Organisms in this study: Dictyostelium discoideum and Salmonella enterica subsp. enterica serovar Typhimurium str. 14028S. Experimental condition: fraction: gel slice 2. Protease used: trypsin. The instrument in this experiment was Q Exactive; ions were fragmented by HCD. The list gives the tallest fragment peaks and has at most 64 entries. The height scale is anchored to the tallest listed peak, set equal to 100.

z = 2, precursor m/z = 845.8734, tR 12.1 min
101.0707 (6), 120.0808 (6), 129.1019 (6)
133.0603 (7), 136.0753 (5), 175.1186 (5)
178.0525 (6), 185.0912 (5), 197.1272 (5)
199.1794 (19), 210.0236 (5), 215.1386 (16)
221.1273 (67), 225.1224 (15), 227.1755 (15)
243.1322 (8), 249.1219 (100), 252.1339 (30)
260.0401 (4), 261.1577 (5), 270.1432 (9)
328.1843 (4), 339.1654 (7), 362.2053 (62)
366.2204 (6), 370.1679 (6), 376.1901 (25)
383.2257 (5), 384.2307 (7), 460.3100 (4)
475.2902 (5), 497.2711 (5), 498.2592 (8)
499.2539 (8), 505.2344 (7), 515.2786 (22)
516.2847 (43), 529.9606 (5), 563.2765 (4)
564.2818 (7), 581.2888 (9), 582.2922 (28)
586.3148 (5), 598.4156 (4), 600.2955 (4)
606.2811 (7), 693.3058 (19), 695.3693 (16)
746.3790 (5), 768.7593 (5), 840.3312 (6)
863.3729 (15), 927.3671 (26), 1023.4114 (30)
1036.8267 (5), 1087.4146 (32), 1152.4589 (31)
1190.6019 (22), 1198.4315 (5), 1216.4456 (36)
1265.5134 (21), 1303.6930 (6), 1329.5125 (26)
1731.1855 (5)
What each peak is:
| m/z | ion |
|---|---|
| 249.1219 | b2 |
| 221.1273 | a2 |
| 362.2053 | b3 |
| 1216.4456 | y10 |
| 1087.4146 | y9 |
| 1152.4589 | y10-CH4SO |
| 1023.4114 | y9-CH4SO |
| 1329.5125 | y11 |
| 927.3671 | y8 |
| 376.1901 | y3 |
| 199.1794 | int LL-CO |
| 693.3058 | y6 |
| 215.1386 | int LE-CO |
| 227.1755 | int LL |
| 225.1224 | int LE-H2O |
| 243.1322 | int LE |
| 505.2344 | y4 |
| 606.2811 | y5 |
| 120.0808 | Imm-F |
| 840.3312 | y7 |
| 475.2902 | b4 |
| 261.1577 | int FL |
| 175.1186 | y1 |
| 1198.4315 | y10-H2O |
| 586.3148 | b5-H2O |
Rank 1: TFLLEC[Carbamidomethyl]SM[Oxidation]STESNR
Confidence: 99%
Share of listed intensity explained: 61% | Cleavages seen: 11 of 13 | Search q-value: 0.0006 | Order not shown by the fragments: T1-F2, S12-N13